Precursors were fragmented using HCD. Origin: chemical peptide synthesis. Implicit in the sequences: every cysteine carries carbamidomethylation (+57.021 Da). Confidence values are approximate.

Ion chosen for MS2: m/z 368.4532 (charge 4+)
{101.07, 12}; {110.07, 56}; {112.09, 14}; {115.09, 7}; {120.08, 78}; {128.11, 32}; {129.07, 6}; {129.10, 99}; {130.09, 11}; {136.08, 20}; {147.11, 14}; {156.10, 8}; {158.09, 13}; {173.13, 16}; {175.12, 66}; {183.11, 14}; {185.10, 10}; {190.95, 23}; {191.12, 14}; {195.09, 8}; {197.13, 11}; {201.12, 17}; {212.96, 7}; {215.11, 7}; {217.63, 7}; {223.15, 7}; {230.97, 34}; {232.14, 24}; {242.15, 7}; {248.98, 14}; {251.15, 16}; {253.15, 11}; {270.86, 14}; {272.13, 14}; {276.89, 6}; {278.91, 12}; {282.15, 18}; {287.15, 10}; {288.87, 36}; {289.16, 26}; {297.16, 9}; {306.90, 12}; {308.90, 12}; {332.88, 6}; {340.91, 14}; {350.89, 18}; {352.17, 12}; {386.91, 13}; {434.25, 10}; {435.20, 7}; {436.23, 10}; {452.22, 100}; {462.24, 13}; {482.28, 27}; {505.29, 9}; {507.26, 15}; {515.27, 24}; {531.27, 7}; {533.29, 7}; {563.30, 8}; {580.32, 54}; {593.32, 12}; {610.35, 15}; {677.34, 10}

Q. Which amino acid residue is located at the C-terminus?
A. Arginine (R).

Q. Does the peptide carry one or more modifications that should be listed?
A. No.

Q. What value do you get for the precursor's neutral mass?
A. Neutral mass = 4 × (m/z − 1.00728) = 1469.784 Da.

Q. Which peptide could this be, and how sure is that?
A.
- AFRSASQLQIHGR - very high

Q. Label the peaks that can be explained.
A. 175.12: y(1)+, 232.14: y(2)+, 185.10: y(3)++, 482.28: y(4)+, 610.35: y(5)+, 505.29: y(9)++, 462.24: b(4)+, 533.29: b(5)+, 158.09: y(1)-NH3+, 215.11: y(2)-NH3+, 352.17: y(3)-NH3+, 593.32: y(5)-NH3+, 297.16: y(5)-NH3++, 515.27: b(5)-H2O+, 191.12: a(2)+, 434.25: a(4)+, 436.23: int QIHG, 101.07: imm Q, 110.07: imm H, 112.09: imm R-NH3, 120.08: imm F

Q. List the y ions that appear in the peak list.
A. y1, y2, y3, y4, y5 and y9.

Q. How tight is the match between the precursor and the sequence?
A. The calculated m/z comes out at 368.4536, for an error of -1.0 ppm.

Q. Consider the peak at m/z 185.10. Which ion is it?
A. At m/z 185.10: y(3)++, corresponding to the last 3 residues (HGR), charge 2+.